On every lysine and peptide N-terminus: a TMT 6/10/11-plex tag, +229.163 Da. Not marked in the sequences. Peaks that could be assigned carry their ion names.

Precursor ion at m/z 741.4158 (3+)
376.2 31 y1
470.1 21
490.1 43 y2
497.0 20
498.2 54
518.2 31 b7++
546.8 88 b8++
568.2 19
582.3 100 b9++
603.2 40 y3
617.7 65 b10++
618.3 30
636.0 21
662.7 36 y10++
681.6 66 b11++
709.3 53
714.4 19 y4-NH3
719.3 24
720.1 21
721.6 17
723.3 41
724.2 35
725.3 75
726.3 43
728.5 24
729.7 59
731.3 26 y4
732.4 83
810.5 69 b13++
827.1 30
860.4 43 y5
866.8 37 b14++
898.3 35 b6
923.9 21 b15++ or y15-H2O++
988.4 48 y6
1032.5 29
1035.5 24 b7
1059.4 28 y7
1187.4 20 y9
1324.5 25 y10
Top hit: QALLNEHGAAQEQLNK
Probability: 0.99
Competing matches: nothing close
Monoisotopic mass: 2221.2221 Da; Precursor error: +1.6 ppm; Share of listed intensity explained: 56%; Bond coverage: 10 of 15; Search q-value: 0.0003; Organism: Homo sapiens; Neutral mass: 2221.226 Da; Residues the ladder does not order: Q1-E6

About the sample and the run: Sample from Homo sapiens. Sample details: strain: WM3918; material: melanoma cells; genotype: CRKL overexpression; extract: anti-V5 immunoprecipitation; multiplexed groups: V5-tagged CRKL bait (6 replicates) and untagged CRKL control (5 replicates). Proteins were cut into peptides with trypsin. Instrument: Orbitrap Fusion Lumos; fragmentation: CID. Expect fragment mass errors of up to 0.5 m/z.